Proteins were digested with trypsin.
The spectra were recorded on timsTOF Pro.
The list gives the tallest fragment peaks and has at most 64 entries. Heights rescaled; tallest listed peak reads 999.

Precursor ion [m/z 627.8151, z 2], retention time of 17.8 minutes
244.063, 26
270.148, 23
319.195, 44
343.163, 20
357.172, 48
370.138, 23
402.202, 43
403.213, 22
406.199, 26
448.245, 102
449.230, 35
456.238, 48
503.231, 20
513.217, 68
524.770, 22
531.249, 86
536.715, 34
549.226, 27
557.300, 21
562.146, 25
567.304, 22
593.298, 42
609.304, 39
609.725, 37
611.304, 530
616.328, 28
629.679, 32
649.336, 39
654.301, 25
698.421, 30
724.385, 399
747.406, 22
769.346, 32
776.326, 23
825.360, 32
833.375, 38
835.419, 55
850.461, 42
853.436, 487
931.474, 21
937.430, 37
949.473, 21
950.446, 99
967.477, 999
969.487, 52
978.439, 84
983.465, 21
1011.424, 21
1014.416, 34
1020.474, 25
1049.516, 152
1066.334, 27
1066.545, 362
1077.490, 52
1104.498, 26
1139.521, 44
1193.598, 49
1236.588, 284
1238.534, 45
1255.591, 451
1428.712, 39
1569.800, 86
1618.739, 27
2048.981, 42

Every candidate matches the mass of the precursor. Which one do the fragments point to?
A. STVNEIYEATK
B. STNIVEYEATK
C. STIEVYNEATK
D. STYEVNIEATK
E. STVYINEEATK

Candidate A.

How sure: 99%
Marked peaks: b3-H2O 270.15; y3 319.20; internal VNE 343.16; b4 402.20; internal EIY 406.20; y4 448.25; y9-H2O²⁺ 524.77; b5 531.25; y5-H2O 593.30; y5 611.30; y6 724.39; y7-H2O 835.42; y7 853.44; y8-H2O 949.47; y8-NH3 950.45; y8 967.48; y9-NH3 1049.52; y9 1066.55